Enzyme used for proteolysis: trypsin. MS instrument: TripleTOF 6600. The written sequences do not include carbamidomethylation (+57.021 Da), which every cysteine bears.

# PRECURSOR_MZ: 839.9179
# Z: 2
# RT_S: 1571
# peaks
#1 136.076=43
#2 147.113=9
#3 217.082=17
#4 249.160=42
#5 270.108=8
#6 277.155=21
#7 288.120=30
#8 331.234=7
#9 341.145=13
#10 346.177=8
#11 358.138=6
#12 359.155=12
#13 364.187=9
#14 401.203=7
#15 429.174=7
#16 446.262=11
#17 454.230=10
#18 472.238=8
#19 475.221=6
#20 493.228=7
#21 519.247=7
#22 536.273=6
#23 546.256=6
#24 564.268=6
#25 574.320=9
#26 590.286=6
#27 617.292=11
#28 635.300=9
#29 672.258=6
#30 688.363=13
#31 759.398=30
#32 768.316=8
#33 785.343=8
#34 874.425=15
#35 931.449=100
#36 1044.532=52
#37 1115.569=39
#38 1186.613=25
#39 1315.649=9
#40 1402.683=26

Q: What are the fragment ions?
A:
147.113 y1
331.234 y3
446.262 y4
574.320 y5
688.363 y6
759.398 y7
874.425 y8
931.449 y9
1044.532 y10
1115.569 y11
1186.613 y12
1315.649 y13
1402.683 y14
277.155 b2
364.187 b3
493.228 b4
564.268 b5
635.300 b6
346.177 b3-H2O
475.221 b4-H2O
546.256 b5-H2O
617.292 b6-H2O
249.160 a2
536.273 a5
217.082 int SE
270.108 int SEA-H2O
288.120 int SEA
358.138 int NQD
359.155 int SEAA
401.203 int LSEA
429.174 int DANQ
136.076 immonium Y

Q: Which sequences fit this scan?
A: YLSEAALGDANQDAIK (confidence 99%)

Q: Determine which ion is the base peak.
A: m/z 931.449, ion y9, the last 9 residues (GDANQDAIK), charge 1+.

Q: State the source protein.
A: Ribulose bisphosphate carboxylase/oxygenase activase, chloroplastic (LOC101512000, A0A1S2YDB4), residues 418 to 433.

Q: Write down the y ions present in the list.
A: y1, y3, y4, y5, y6, y7, y8, y9, y10, y11, y12, y13 and y14.